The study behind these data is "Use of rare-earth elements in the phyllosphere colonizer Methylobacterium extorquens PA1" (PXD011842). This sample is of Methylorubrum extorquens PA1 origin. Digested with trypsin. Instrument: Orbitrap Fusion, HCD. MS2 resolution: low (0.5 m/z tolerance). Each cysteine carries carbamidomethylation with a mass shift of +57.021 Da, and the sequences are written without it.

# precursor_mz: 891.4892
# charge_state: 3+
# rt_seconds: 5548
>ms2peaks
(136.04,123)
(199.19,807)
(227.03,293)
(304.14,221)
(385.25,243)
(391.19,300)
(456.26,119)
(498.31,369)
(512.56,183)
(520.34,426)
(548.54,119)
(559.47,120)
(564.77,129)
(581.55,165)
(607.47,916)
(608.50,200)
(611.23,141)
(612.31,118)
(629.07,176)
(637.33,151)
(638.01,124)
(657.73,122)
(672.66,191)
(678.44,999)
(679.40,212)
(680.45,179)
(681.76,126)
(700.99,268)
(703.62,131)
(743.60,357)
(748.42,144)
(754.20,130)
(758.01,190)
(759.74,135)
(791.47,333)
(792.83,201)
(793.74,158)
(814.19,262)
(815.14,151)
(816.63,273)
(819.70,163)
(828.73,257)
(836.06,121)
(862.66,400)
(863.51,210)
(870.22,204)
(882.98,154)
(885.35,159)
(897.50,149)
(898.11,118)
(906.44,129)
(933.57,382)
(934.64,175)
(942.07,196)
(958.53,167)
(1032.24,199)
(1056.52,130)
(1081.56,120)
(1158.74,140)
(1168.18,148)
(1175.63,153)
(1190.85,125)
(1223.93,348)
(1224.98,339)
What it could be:
#1 IIPTSVITVKDPAFSGLAALASESER - 99%
Elemental formula: C119H198N30O39 | Theoretical neutral mass: 2671.4432 Da | Order taken from the database: P3-S5, V6-F14, S15-G16, E25-R26
Peak assignments: 678.44 is y6, 607.47 is y5, 199.19 is a2, 520.34 is y4, 862.66 is y8, 933.57 is y9, 1223.93 is y24²⁺, 791.47 is y7, 391.19 is y3, 814.19 is b16²⁺, 304.14 is y2, 679.40 is y6 isotope, 863.51 is y8 isotope, 608.50 is y5 isotope, 512.56 is b5, 934.64 is y9 isotope, 906.44 is b18²⁺, 1190.85 is y12, 1081.56 is y21²⁺